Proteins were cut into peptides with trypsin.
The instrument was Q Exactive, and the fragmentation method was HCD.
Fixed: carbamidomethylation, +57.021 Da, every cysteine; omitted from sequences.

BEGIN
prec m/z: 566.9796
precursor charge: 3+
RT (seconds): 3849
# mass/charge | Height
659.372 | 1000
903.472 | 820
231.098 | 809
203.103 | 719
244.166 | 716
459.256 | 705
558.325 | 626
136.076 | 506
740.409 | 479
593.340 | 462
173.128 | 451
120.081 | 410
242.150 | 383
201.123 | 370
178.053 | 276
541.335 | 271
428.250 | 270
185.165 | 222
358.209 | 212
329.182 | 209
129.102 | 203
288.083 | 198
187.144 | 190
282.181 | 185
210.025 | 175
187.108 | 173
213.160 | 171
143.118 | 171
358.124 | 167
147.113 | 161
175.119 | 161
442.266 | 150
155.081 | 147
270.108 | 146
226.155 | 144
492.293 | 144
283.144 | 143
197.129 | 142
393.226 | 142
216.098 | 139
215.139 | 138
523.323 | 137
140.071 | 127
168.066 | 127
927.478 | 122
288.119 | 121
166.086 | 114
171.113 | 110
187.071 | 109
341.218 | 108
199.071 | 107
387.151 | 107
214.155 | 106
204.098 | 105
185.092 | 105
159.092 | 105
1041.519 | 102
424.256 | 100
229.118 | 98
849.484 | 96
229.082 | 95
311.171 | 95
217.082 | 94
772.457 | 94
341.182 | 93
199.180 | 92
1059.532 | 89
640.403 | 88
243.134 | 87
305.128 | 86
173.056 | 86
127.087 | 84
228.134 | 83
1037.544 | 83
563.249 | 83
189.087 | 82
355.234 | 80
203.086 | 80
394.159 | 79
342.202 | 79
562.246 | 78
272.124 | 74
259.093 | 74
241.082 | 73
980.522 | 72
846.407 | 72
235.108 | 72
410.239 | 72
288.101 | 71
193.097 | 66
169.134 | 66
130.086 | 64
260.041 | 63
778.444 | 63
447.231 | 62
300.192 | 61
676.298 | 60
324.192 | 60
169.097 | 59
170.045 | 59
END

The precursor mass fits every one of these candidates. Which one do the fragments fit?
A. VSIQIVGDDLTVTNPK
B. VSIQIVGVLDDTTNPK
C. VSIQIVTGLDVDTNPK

Result: A, VSIQIVGDDLTVTNPK.

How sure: 99%
Annotation: y1-H2O+ at 129.102; y1-NH3+ at 130.086; y1+ at 147.113; b2-H2O+ at 169.097; b2+ at 187.108; y2-H2O+ at 226.155; y2+ at 244.166; internal VGD at 272.124; b3-H2O+ at 282.181; internal GDD at 288.083; b3+ at 300.192; internal SIQ-H2O at 311.171; internal SIQ at 329.182; y3-NH3+ at 341.182; internal QIV at 341.218; internal IQI at 355.234; y3+ at 358.209; internal VGDD at 387.151; b4-H2O+ at 410.239; b4+ at 428.250; internal SIQI at 442.266; y4+ at 459.256; b5-H2O+ at 523.323; b5+ at 541.335; y5+ at 558.325; b6+ at 640.403; y6+ at 659.372; y7+ at 772.457; b9+ at 927.478; y10-H2O+ at 1041.519; y10+ at 1059.532